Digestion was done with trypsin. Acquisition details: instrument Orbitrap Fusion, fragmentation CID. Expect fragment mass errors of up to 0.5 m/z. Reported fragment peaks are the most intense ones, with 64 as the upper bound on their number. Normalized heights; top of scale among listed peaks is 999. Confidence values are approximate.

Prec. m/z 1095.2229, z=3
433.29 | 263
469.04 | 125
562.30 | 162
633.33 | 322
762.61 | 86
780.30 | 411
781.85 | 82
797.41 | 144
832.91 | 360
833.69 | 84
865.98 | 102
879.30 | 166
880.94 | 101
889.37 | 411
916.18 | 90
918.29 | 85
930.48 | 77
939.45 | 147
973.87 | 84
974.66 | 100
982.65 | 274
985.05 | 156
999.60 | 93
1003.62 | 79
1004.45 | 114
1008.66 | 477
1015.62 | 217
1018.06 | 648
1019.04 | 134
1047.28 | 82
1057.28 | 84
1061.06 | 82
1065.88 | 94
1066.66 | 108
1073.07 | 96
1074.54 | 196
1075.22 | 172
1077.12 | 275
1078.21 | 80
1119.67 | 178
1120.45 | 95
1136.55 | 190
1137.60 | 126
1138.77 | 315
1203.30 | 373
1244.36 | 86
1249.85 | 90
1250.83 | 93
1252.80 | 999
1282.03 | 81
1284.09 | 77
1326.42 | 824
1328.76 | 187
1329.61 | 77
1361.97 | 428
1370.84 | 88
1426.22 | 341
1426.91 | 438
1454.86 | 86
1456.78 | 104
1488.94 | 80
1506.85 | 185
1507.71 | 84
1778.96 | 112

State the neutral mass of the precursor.
Evaluating 3 × (m/z − 1.00728) gives 3282.647 Da.

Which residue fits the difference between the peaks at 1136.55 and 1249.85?
A difference of 113.30 is observed; it matches leucine or isoleucine (L/I), residue mass 113.08.

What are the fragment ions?
433.29 y2 +GK[TMT6plex], 562.30 y3 +E, 633.33 y4 +A, 780.30 y5 +F, 879.30 y6 +V, 1008.66 y7 +E, 1136.55 y8 +Q, 1249.85 y9 +L, 1506.85 y12 +GEA, 930.48 b6, 797.41 b12++, 832.91 b13++ +A, 889.37 b14++ +I, 918.29 b15++ +G, 982.65 b16++ +E, 1018.06 b17++ +A, 1074.54 b18++ +L, 1138.77 b19++ +Q, 1203.30 b20++ +E, 1252.80 b21++ +V, 1326.42 b22++ +F, 1361.97 b23++ +A, 1426.22 b24++ +E, 1454.86 b25++ +G, 1137.60 y8 13C, 1507.71 y12 13C

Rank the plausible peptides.
[TMT6plex]-HIDTAYAYDNEAAIGEALQEVFAEGK[TMT6plex]
Posterior probability: 0.99